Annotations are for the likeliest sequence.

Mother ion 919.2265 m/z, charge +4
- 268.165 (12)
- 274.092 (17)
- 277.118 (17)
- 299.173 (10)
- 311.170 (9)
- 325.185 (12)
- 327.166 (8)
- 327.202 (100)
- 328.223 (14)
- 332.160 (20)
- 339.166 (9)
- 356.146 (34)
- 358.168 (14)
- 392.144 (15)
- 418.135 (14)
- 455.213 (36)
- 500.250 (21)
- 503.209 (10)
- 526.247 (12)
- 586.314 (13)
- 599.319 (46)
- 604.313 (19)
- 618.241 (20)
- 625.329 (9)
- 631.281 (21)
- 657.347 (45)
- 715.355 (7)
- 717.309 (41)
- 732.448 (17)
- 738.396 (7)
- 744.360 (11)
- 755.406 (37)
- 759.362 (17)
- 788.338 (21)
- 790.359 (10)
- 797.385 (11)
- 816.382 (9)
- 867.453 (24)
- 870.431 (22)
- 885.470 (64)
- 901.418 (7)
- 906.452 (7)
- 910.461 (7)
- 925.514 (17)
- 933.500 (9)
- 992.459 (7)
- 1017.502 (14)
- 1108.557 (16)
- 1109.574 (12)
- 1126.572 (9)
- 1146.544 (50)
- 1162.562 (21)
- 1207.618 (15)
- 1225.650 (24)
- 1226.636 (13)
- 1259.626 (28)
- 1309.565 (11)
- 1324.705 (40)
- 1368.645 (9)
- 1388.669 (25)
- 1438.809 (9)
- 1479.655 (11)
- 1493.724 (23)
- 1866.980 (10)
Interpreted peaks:
b7 586.314
b8-H2O 625.329
b10-H2O 867.453
b10 885.470
b13-H2O 1108.557
b13 1126.572
b14-H2O 1207.618
b14 1225.650
b15 1324.705
Putative IDs:
  IGTSGGIGLEPGSVVITQQAVNEC[+57.0215]FKPEFEQIVLG: 60%

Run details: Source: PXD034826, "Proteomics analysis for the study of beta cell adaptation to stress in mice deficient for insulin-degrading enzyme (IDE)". This one is from Mus musculus. The peptides result from digestion with trypsin. Acquisition instrument: timsTOF. The peak lists were processed by MaxQuant, which moves fragments of known charge to their 1+ m/z.